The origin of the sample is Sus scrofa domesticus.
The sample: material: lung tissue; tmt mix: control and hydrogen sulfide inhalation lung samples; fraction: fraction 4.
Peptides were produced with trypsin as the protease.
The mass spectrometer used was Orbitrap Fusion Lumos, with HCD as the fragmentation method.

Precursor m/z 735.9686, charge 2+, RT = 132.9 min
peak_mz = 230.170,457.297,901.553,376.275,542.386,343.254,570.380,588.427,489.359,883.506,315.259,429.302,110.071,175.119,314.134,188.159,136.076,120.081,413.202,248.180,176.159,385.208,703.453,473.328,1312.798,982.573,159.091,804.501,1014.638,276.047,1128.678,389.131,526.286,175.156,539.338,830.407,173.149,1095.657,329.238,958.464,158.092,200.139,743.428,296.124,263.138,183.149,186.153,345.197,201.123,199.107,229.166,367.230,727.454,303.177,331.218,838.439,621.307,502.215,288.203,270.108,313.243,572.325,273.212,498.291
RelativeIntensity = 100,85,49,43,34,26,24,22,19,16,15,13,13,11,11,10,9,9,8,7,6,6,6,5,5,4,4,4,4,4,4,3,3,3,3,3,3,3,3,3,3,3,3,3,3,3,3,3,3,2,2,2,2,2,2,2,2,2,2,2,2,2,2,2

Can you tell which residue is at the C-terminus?
It is lysine (K).

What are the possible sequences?
[TMT6plex]-LNIPTDVLK[TMT6plex]
Chance of being right: 99%

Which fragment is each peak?
- 199.107: internal PT
- 230.170: whole tag
- 296.124: internal PTD-H2O
- 314.134: internal PTD
- 315.259: a1
- 343.254: b1
- 376.275: y1
- 413.202: internal PTDV
- 429.302: a2
- 457.297: b2
- 489.359: y2
- 526.286: internal PTDVL
- 542.386: a3
- 570.380: b3
- 588.427: y3
- 703.453: y4
- 727.454: parent-NH3++
- 804.501: y5
- 883.506: b6
- 901.553: y6
- 982.573: b7
- 1014.638: y7
- 1095.657: b8
- 1128.678: y8

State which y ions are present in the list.
y1, y2, y3, y4, y5, y6, y7 and y8.

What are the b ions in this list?
b1, b2, b3, b6, b7 and b8.